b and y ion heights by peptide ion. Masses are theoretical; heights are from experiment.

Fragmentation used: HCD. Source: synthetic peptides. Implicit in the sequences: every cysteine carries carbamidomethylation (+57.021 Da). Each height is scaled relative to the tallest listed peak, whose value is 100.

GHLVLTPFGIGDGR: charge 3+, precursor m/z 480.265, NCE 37
175.119:8 (y1)
195.088:37 (b2)
232.140:100 (y2)
259.140:1 (y5^2+)
308.172:61 (b3)
311.190:2 (b6^2+)
347.167:5 (y3)
359.716:2 (b7^2+)
361.185:1 (y7^2+)
404.189:55 (y4)
407.240:32 (b4)
409.711:3 (y8^2+)
517.273:14 (y5)
520.324:19 (b5)
574.294:95 (y6)
621.372:31 (b6)
721.363:38 (y7)
818.416:13 (y8)
922.515:2 (b9)
1032.547:1 (y10)

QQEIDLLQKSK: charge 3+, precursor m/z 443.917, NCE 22
147.113:6 (y1)
234.145:3 (y2)
257.124:3 (b2)
302.195:12 (y5^2+)
358.737:50 (y6^2+)
362.240:8 (y3)
416.250:76 (y7^2+)
472.792:50 (y8^2+)
490.298:44 (y4)
537.314:100 (y9^2+)
592.320:6 (b10^2+)
601.343:7 (y10^2+)
603.382:21 (y5)
614.278:11 (b5)
716.466:6 (y6)
727.362:11 (b6)
831.493:3 (y7)

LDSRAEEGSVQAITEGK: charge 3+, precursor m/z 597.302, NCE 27
147.113:8 (y1)
204.134:18 (y2)
229.118:9 (b2)
274.158:2 (y5^2+)
333.177:11 (y3)
336.669:2 (b6^2+)
373.706:11 (y7^2+)
401.190:4 (b7^2+)
423.240:10 (y8^2+)
429.701:6 (b8^2+)
434.225:41 (y4)
472.251:3 (b4)
473.217:15 (b9^2+)
522.751:9 (b10^2+)
543.289:4 (b5)
547.309:49 (y5)
586.781:17 (b11^2+)
618.346:100 (y6)
622.299:12 (b12^2+)
672.331:8 (b6)
729.365:47 (b14^2+)
737.878:2 (y14^2+)
746.404:98 (y7)
781.394:17 (y15^2+)
801.374:13 (b7)
822.397:2 (b16^2+)
838.908:20 (y16^2+)
845.473:13 (y8)
858.395:15 (b8)
932.505:4 (y9)
945.427:66 (b9)
989.526:6 (y10)
1044.496:39 (b10)
1172.554:2 (b11)
1243.591:4 (b12)

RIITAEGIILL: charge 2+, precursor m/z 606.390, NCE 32
132.102:8 (y1)
245.186:28 (y2)
342.706:3 (b6^2+)
371.216:7 (b7^2+)
427.758:6 (b8^2+)
555.361:10 (b5)
684.404:8 (b6)
741.425:46 (b7)
854.509:100 (b8)
967.594:85 (b9)
1080.678:7 (b10)

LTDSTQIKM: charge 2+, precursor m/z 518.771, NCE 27
150.058:17 (y1)
215.139:42 (b2)
278.153:19 (y2)
330.166:3 (b3)
391.237:6 (y3)
462.229:7 (y8^2+)
620.344:8 (y5)
646.304:8 (b6)
707.376:20 (y6)
759.388:8 (b7)
822.403:100 (y7)
923.450:50 (y8)

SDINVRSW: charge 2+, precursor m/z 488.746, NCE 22
203.066:32 (b2)
205.097:7 (y1)
292.129:13 (y2)
316.150:19 (b3)
331.174:1 (y5^2+)
343.185:1 (b6^2+)
386.701:1 (b7^2+)
387.716:46 (y6^2+)
430.193:11 (b4)
445.230:3 (y7^2+)
448.230:37 (y3)
529.262:8 (b5)
547.299:34 (y4)
661.342:100 (y5)
685.363:11 (b6)
772.395:7 (b7)
774.426:40 (y6)
889.453:3 (y7)

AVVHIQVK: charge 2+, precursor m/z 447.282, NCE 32
147.113:76 (y1)
171.113:100 (b2)
244.166:3 (y4^2+)
246.181:48 (y2)
270.181:6 (b3)
312.695:95 (y5^2+)
362.229:80 (y6^2+)
374.240:51 (y3)
407.240:39 (b4)
411.763:15 (y7^2+)
487.324:68 (y4)
520.324:37 (b5)
624.383:91 (y5)
648.383:47 (b6)
723.451:69 (y6)
747.451:11 (b7)
822.520:3 (y7)

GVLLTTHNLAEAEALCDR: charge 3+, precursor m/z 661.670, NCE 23
157.097:8 (b2)
175.119:6 (y1)
225.592:1 (y3^2+)
270.181:22 (b3)
282.134:5 (y4^2+)
290.146:10 (y2)
317.652:6 (y5^2+)
382.174:5 (y6^2+)
383.265:6 (b4)
417.692:16 (y7^2+)
418.735:3 (b8^2+)
450.177:67 (y3)
475.277:16 (b9^2+)
482.214:8 (y8^2+)
484.313:3 (b5)
510.795:27 (b10^2+)
517.732:3 (y9^2+)
563.261:78 (y4)
575.317:70 (b11^2+)
610.835:51 (b12^2+)
634.298:100 (y5)
675.357:50 (b13^2+)
699.825:3 (y12^2+)
710.875:29 (b14^2+)
722.420:1 (b7)
750.349:6 (y13^2+)
763.340:65 (y6)
800.873:26 (y14^2+)
834.377:49 (y7)
836.462:8 (b8)
857.415:32 (y15^2+)
904.946:5 (b17^2+)
913.957:32 (y16^2+)
949.547:21 (b9)
963.420:41 (y8)
1020.584:33 (b10)
1034.457:11 (y9)
1149.626:25 (b11)
1220.663:9 (b12)
1349.706:2 (b13)

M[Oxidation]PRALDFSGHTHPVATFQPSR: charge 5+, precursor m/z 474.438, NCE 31
175.119:25 (y1)
180.106:10 (y3^2+)
201.102:1 (b3^2+)
262.151:22 (y2)
350.676:2 (b6^2+)
359.204:100 (y3)
456.216:2 (b12^3+)
472.234:2 (b4)
487.262:5 (y4)
521.589:11 (b14^3+)
545.268:14 (b15^3+)
564.766:4 (b10^2+)
578.951:2 (b16^3+)
615.290:8 (b11^2+)
634.331:1 (y5)
683.820:36 (b12^2+)
700.345:16 (b6)
732.346:2 (b13^2+)
735.378:2 (y6)
781.880:6 (b14^2+)
817.399:11 (b15^2+)
847.413:2 (b7)

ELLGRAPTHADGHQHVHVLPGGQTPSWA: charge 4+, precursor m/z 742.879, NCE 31
243.134:1 (b2)
276.134:45 (y2)
363.166:5 (y3)
460.219:66 (y4)
488.272:2 (b9^2+)
523.791:4 (b10^2+)
561.267:7 (y5)
573.961:4 (b16^3+)
581.304:7 (b11^2+)
603.304:1 (y17^3+)
609.815:2 (b12^2+)
619.647:19 (b17^3+)
652.670:23 (b18^3+)
678.344:5 (b13^2+)
690.364:34 (b19^3+)
722.715:1 (b20^3+)
741.723:7 (b21^3+)
742.374:21 (b14^2+)
760.730:17 (b22^3+)
803.416:67 (b23^3+)
810.903:8 (b15^2+)
837.098:44 (b24^3+)
860.437:18 (b16^2+)
869.449:4 (b25^3+)
898.460:11 (b26^3+)
900.421:2 (y9)
928.967:19 (b17^2+)
978.501:37 (b18^2+)
1035.043:100 (b19^2+)
1140.591:6 (b22^2+)
1161.601:10 (b11)
1204.620:7 (b23^2+)